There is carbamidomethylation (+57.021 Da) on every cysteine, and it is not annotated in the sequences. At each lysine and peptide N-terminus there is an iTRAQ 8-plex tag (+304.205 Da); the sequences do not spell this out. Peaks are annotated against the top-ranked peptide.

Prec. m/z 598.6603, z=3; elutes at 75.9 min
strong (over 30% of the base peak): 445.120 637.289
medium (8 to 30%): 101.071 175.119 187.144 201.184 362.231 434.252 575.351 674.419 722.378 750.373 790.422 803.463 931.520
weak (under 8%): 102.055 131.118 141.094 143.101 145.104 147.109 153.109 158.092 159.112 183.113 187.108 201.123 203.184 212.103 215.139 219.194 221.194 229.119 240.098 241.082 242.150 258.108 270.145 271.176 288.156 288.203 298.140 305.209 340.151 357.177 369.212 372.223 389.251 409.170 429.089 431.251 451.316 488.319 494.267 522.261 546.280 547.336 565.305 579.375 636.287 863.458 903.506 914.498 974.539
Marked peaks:
* 175.119 = y1
* 288.203 = y2
* 389.251 = y3
* 488.319 = y4
* 575.351 = y5
* 674.419 = y6
* 803.463 = y7
* 931.520 = y8
* 362.231 = b1
* 522.261 = b2
* 637.289 = b3
* 750.373 = b4
* 863.458 = b5
* 158.092 = y1-NH3
* 271.176 = y2-NH3
* 372.223 = y3-NH3
* 914.498 = y8-NH3
* 494.267 = a2
* 722.378 = a4
* 159.112 = int VS-CO
* 183.113 = int VT-H2O
* 187.108 = int VS
* 187.144 = int TI-CO
* 201.123 = int VT
* 215.139 = int TI
* 229.119 = int DL
* 240.098 = int QE-H2O
* 242.150 = int LQ
* 258.108 = int QE
* 270.145 = int SVT-H2O
* 288.156 = int SVT
* 357.177 = int QEV
* 101.071 = immonium Q
* 102.055 = immonium E
* 305.209 = whole tag
Sequences that fit:
1. GCDLLQEVSVTIR [very strong]
PTMs: only the fixed ones; Mass error: -3.9 ppm; Matched intensity: 66%; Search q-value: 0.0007; Observed mass: 1792.959 Da; Residues the ladder does not order: none

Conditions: The sample is from Rattus rattus. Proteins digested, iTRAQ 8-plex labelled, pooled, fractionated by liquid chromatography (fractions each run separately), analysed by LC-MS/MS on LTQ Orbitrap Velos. The sample: material: INS-1E insulinoma cells; strain: INS-1E. The sample was digested using trypsin. Instrument: LTQ Orbitrap Velos; fragmentation: HCD.